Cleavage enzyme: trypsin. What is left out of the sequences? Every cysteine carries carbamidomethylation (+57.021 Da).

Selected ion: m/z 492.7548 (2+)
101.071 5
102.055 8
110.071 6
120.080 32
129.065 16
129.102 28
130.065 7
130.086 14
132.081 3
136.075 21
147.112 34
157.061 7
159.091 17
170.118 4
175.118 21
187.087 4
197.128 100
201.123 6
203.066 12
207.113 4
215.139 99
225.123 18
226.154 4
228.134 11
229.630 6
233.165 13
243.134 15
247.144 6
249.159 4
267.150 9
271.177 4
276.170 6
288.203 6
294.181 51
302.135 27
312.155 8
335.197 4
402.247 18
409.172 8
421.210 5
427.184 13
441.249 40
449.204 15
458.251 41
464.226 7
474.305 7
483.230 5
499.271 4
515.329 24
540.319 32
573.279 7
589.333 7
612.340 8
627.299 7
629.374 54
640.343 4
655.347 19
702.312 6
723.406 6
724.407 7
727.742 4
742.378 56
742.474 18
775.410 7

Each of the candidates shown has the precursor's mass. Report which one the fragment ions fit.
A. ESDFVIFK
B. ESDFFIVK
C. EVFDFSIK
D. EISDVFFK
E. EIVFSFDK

Chosen: D (EISDVFFK).

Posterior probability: 99%
Explained peaks: {"215.139": "a2", "742.378": "y6", "294.181": "y2", "441.249": "y3", "147.112": "y1", "540.319": "y4", "120.080": "immonium F", "129.102": "y1-H2O", "302.135": "int SDV", "655.347": "y5", "225.123": "b2-H2O", "449.204": "int SDVF", "243.134": "b2", "130.086": "y1-NH3", "427.184": "b4-H2O", "203.066": "int SD", "102.055": "a1", "312.155": "b3-H2O", "276.170": "y2-H2O", "247.144": "int VF", "201.123": "int IS"}